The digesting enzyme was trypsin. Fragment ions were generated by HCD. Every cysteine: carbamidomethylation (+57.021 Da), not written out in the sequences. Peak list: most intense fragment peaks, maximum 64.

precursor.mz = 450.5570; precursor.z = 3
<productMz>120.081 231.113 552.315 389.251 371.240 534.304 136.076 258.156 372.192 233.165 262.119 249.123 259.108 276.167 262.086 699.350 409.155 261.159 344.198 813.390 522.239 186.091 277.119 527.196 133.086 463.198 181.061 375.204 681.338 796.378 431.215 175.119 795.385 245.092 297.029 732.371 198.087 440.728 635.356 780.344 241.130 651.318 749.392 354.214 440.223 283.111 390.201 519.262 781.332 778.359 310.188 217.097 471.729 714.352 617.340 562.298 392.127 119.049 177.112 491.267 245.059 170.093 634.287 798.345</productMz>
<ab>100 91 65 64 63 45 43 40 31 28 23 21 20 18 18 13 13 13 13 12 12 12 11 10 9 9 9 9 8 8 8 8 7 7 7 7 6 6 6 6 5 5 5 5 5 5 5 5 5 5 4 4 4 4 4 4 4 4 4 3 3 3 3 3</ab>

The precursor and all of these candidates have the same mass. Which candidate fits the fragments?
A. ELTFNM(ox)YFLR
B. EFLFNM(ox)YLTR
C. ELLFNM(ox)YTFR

Best fit: B
Matched ions (b and y): 1 for A, 10 for B and 2 for C.

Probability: 0.99
Interpreted peaks: 120.081: immonium F, 552.315: y(4), 389.251: y(3), 371.240: y(3)-H2O, 534.304: y(4)-H2O, 136.076: immonium Y, 258.156: y(2)-H2O, 372.192: b(3)-H2O, 233.165: internal FL-CO, 262.119: internal FN, 249.123: a(2), 259.108: b(2)-H2O, 276.167: y(2), 262.086: internal NM(ox), 699.350: y(5), 409.155: internal FNM(ox), 261.159: internal FL, 813.390: y(6), 522.239: internal LFNM(ox), 277.119: b(2), 375.204: internal LFN, 681.338: y(5)-H2O, 175.119: y(1), 795.385: y(6)-H2O, 635.356: y(5)-CH4SO, 780.344: b(6)-H2O, 651.318: b(5), 749.392: y(6)-CH4SO, 390.201: b(3), 519.262: b(4)-H2O, 471.729: y(7)-H2O^2+, 634.287: b(5)-NH3, 798.345: b(6)